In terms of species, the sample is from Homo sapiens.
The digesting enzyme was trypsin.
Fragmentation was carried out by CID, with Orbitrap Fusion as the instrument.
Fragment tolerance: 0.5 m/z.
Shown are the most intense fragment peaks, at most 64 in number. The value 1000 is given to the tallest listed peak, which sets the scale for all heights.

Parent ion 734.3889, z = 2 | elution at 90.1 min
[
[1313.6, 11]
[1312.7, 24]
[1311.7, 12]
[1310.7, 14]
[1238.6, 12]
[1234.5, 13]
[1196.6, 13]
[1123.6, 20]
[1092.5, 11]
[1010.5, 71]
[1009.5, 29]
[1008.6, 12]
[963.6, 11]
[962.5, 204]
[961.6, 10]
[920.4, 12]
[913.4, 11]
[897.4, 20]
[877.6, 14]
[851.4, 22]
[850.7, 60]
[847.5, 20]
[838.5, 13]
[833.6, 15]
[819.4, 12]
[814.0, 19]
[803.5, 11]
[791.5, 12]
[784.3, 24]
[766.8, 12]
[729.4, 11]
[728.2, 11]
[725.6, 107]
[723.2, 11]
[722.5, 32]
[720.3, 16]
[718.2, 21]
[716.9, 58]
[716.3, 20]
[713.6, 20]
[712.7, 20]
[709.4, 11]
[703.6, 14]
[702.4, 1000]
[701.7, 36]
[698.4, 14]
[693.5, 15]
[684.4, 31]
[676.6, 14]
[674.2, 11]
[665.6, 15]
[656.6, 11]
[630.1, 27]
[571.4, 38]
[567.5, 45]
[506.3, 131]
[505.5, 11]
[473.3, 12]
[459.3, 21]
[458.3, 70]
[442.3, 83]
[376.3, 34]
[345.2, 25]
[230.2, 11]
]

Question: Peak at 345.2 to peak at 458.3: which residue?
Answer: The separation is 113.1, consistent with leucine or isoleucine (L/I) at residue mass 113.1.

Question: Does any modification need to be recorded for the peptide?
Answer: Modified: yes (a TMT 6/10/11-plex tag on the N-terminus and oxidation on M8).

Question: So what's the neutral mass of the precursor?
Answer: 1466.763 Da, which is the difference m/z − 1.00728 multiplied by 2.

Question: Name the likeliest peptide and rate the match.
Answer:
  (tmt)-DLLIYDSM(ox)PR	0.99

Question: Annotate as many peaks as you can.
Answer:
962.5,b6+
506.3,y4+
725.6,prec-H2O++
1010.5,y8+
458.3,b2+
571.4,b3+
684.4,b4+
345.2,b1+
784.3,y6+
459.3,b2+ isotope
847.5,b5+
897.4,y7+
963.6,b6+ isotope

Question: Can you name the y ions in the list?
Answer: y4, y6, y7 and y8.

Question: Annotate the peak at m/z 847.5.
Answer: The signal at m/z 847.5 corresponds to b5+, namely the first 5 residues (DLLIY), charge 1+.

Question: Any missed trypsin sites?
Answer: No site was missed.

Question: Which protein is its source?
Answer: Beta-1-syntrophin (SNTB1, Q13884), residues 352 to 361.